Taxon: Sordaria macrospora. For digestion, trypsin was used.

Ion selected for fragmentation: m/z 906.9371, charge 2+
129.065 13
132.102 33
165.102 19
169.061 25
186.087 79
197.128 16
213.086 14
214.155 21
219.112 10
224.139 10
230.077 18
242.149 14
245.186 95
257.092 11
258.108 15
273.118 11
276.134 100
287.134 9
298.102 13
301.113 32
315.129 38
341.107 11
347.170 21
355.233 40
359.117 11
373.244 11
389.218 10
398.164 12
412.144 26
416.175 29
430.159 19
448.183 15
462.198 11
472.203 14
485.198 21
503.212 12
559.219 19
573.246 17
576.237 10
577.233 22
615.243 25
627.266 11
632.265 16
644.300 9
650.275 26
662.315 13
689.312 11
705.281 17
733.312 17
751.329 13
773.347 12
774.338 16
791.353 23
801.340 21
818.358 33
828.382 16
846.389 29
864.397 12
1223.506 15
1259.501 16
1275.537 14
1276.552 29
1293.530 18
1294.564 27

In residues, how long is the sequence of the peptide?
16 residues.

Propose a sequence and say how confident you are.
GQETSFTLENDAFQIL
Chance of being right: 99%

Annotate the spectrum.
y1 132.102 | y2 245.186 | y3 373.244 | b2 186.087 | b3 315.129 | b4 416.175 | b5 503.212 | b6 650.275 | b7 751.329 | y3-H2O 355.233 | b2-NH3 169.061 | b3-NH3 298.102 | b4-H2O 398.164 | b5-H2O 485.198 | b6-H2O 632.265 | b7-H2O 733.312 | b8-H2O 846.389 | b12-H2O 1275.537 | a3 287.134 | internal-NDA 301.113 | internal-END-H2O 341.107 | internal-AFQ 347.170 | internal-END 359.117 | internal-FQI 389.218 | internal-ENDA 430.159 | internal-NDAF 448.183 | internal-DAFQ 462.198 | internal-LEND 472.203

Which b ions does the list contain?
b2, b3, b4, b5, b6 and b7.